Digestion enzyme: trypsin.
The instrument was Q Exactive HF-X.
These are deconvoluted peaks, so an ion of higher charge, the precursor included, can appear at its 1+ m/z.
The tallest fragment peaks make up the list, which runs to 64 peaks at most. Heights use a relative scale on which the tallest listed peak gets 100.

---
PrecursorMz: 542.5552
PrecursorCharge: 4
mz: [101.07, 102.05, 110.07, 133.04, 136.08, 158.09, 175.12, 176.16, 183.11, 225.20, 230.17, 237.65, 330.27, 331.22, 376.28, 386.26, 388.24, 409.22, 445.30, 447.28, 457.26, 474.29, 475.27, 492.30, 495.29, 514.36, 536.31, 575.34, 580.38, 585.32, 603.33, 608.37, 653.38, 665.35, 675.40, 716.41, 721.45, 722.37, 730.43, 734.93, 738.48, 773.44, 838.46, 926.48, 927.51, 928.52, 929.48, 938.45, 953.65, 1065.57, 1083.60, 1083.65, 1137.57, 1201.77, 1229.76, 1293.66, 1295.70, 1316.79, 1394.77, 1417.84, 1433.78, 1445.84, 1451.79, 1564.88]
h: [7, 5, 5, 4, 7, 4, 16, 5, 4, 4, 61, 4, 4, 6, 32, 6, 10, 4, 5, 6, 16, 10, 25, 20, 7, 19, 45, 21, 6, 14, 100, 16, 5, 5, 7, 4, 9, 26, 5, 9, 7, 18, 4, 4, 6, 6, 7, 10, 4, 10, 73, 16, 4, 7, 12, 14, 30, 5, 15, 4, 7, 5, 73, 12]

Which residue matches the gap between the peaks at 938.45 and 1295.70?
Observed difference: 357.25. Matching residue: lysine (K) with a TMT 6/10/11-plex tag. Residue mass: 357.26.

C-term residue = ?
That is lysine (K).

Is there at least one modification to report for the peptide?
Yes, as follows: a TMT 6/10/11-plex tag on the N-terminus, a TMT 6/10/11-plex tag on K8, carbamidomethylation on C13 and a TMT 6/10/11-plex tag on K14.

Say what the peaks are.
376.28 (y1) | 536.31 (y2) | 665.35 (y3) | 722.37 (y4) | 938.45 (y6) | 1295.70 (y7) | 1394.77 (y8) | 1451.79 (y9) | 1564.88 (y10) | 331.22 (b1) | 388.24 (b2) | 475.27 (b3) | 603.33 (b4) | 716.41 (b5) | 773.44 (b6) | 1229.76 (b8) | 1316.79 (b9) | 1445.84 (b10) | 1433.78 (y9-H2O) | 838.46 (y11-NH3^2) | 457.26 (b3-H2O) | 585.32 (b4-H2O) | 447.28 (a3) | 575.34 (a4) | 1201.77 (a8) | 1417.84 (a10) | 445.30 (int. K[TMT6plex]S) | 514.36 (int. GVK[TMT6plex]) | 101.07 (imm Q) | 102.05 (imm E) | 133.04 (imm C(cam)) | 230.17 (intact tag)

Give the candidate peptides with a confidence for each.
1) [TMT6plex]-TGSQIGVK[TMT6plex]SEGEC[Carbamidomethyl]K[TMT6plex] (99%)

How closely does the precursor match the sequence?
The computed m/z is 542.5554; the error is therefore -0.3 ppm.